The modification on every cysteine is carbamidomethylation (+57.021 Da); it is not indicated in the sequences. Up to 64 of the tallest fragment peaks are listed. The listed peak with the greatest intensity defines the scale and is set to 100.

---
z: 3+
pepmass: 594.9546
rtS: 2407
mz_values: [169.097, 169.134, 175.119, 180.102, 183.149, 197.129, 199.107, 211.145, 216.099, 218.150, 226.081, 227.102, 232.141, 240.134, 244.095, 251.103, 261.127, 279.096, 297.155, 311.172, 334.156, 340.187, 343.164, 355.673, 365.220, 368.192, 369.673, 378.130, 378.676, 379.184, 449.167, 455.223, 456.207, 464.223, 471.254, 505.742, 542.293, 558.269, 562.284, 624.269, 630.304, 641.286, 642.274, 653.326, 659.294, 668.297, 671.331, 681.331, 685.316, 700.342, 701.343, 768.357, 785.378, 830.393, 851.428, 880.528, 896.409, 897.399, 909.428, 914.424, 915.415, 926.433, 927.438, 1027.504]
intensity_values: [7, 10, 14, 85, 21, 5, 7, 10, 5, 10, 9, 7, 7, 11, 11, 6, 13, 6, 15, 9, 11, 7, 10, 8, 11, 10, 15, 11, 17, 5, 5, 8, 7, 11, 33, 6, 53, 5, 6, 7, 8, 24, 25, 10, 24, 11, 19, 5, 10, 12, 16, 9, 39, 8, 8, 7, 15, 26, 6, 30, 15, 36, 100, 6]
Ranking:
1) QKDTDAPIENEAGN[-17.0265]GLK	0.70
Fragment annotation: y6 (542.293); y8 (785.378); y5 (471.254); y9 (914.424); y9-NH3 (897.399); b6-NH3 (642.274); b6-H2O (641.286); b6 (659.294); internal-PI-CO (183.149); y7 (671.331); b7++ (378.676); b7-H2O++ (369.673); y9-H2O (896.409); b2-NH3 (240.134); internal-EN (244.095); y7-H2O (653.326); internal-PI (211.145); b13++ (685.316); internal-AGN[-17.0265] (226.081); y8-NH3 (768.357); b4-H2O (455.223); b8-H2O (851.428); internal-AP (169.097); y4-NH3++ (199.107); internal-PIE (340.187); b4-NH3 (456.207); y10 (1027.504); y10-NH3++ (505.742); internal-EN-CO (216.099)

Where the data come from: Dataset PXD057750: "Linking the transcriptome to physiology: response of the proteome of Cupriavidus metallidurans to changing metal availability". Organism: Cupriavidus metallidurans CH34. Conditions of this sample: medium: Tris-buffered mineral salt medium with sodium gluconate. Digested with trypsin. The instrument was Orbitrap Exploris 480, and the fragmentation method was HCD.